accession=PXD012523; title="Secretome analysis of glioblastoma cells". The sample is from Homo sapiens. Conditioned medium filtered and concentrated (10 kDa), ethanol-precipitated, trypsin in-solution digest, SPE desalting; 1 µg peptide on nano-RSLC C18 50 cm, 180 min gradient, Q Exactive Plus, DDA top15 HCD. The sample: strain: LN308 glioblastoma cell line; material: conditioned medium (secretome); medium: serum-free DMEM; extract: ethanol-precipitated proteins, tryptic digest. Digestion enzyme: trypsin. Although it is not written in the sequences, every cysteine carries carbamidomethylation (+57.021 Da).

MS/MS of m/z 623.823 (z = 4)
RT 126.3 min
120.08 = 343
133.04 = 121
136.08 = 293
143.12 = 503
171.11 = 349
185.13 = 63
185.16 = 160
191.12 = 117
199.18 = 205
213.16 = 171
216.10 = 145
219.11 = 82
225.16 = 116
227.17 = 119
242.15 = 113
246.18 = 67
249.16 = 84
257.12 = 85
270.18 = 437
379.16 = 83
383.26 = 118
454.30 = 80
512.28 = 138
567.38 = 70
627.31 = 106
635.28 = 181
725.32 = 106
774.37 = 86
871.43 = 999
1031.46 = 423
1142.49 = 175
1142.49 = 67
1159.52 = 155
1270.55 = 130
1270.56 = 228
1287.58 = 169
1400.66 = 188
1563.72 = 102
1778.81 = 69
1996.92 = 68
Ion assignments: 246.18 y2 | 512.28 y4 | 627.31 y5 | 774.37 y6 | 871.43 y7 | 1031.46 y8 | 1159.52 y9 | 1287.58 y10 | 1400.66 y11 | 1563.72 y12 | 1778.81 y14 | 1996.92 y16 | 171.11 b2 | 270.18 b3 | 383.26 b4 | 567.38 b6 | 1142.49 y9-NH3 | 1270.56 y10-NH3 | 635.28 y10-H2O^2+ | 143.12 a2 | 185.13 internal IA | 185.16 internal LV-CO | 191.12 internal AF-CO | 199.18 internal LI-CO | 213.16 internal LV | 216.10 internal SQ | 219.11 internal AF | 227.17 internal LI | 242.15 internal LQ | 257.12 internal QQ | 379.16 internal SQY | 725.32 internal PFDEHV | 120.08 F immonium | 133.04 C(cam) immonium | 136.08 Y immonium
Assignment: GLVLIAFSQYLQQCPFDEHVK
P(correct): 0.99
Lower-ranked matches: nothing close
Modifications: only the fixed ones; Chemical formula: C115H174N28O32S; Intensity explained: 92%; Cleavages seen: 16 of 20; Protein: Albumin (ALB, P02769)